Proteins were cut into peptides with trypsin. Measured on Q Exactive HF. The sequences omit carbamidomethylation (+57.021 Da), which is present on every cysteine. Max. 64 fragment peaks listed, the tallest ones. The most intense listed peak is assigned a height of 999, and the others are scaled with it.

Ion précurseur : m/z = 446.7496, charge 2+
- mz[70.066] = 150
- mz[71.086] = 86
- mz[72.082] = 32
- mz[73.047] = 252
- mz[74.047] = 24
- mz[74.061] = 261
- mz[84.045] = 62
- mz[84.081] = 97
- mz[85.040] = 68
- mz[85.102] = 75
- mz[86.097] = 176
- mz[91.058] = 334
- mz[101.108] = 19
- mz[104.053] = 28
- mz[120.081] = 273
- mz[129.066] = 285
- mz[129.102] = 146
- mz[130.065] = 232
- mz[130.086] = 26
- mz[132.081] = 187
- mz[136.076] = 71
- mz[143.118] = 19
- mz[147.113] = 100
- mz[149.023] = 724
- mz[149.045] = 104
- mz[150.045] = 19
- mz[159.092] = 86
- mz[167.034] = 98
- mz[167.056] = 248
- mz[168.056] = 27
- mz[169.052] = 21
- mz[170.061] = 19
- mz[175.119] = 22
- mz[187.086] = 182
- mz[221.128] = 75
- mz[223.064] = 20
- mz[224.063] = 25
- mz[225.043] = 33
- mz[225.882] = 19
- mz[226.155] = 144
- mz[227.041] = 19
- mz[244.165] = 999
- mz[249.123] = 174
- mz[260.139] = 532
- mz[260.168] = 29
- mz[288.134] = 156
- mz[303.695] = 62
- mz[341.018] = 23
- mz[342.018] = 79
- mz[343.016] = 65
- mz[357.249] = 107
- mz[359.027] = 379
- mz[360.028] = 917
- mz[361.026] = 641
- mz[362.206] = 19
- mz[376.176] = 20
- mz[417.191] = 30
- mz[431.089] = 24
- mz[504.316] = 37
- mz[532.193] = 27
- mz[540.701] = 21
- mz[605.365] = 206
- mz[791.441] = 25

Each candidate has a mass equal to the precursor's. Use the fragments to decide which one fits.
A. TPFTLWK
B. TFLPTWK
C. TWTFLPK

C, sequence TWTFLPK.

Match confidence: firm
Matched peaks: 147.113 y1; 244.165 y2; 357.249 y3; 504.316 y4; 605.365 y5; 791.441 y6; 288.134 b2; 129.102 y1-18; 130.086 y1-17; 226.155 y2-18; 74.061 a1; 260.139 a2; 362.206 int TFL; 70.066 P immonium; 84.081 K-17 immonium; 86.097 L/I immonium; 101.108 K immonium; 120.081 F immonium; 159.092 W immonium